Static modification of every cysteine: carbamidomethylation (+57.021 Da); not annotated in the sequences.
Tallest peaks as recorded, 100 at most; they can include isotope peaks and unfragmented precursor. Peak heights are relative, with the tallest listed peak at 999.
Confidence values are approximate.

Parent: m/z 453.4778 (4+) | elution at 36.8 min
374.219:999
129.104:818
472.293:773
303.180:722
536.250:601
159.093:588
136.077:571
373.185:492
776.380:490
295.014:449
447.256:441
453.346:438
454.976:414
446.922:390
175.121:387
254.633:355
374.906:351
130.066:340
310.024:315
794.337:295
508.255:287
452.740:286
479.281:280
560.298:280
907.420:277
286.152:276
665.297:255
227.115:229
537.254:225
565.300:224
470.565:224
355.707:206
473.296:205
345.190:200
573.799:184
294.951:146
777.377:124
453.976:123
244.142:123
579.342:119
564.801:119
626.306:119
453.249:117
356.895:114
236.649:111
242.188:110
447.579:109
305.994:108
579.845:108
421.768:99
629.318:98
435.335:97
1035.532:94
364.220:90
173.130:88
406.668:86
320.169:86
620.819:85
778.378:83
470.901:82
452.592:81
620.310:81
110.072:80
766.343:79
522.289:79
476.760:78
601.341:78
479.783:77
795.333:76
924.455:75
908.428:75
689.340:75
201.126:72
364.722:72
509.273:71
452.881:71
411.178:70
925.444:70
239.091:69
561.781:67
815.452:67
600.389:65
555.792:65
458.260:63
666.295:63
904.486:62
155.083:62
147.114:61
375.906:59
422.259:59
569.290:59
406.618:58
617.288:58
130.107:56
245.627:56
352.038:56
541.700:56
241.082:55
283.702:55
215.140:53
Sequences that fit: {"SREYEQ[Deamidated]LKSEWAQR": "99%"}
Modified residues: deamidation on Q6; Chemical formula: C78H119N23O27; Mass error: +9.7 ppm; Intensity explained: 47%; From protein: TBC1 domain family member 25 (TBC1D25, Q3MII6); Location: 262-275
Annotation: 136.08 = Imm-Y | 159.09 = Imm-W | 175.12 = y(1) | 227.12 = b(2)-NH3 | 242.19 = int LK | 244.14 = b(2) | 286.15 = y(2)-NH3 | 303.18 = y(2) | 345.19 = a(3) | 373.19 = b(3) | 374.22 = y(3) | 508.26 = a(4) | 509.27 = y(8)++ | 536.25 = b(4) | 537.25 = b(4) iso1 | 560.30 = y(4) | 561.78 = b(9)++ | 564.80 = y(9)-H2O++ | 565.30 = y(9)-NH3++ | 573.80 = y(9)++ | 617.29 = b(10)-H2O++ | 626.31 = b(10)++ | 629.32 = y(10)-H2O++ | 665.30 = b(5) | 666.30 = b(5) iso1 | 689.34 = y(5) | 766.34 = a(6) | 776.38 = y(6) | 777.38 = y(6) iso1 | 778.38 = y(6) iso2 | 794.34 = b(6) | 904.49 = y(7) | 907.42 = b(7) | 908.43 = b(7) iso1 | 1035.53 = b(8)

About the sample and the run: The origin of the sample is Homo sapiens. The protein sample was treated with trypsin for digestion. The fragments were produced by HCD.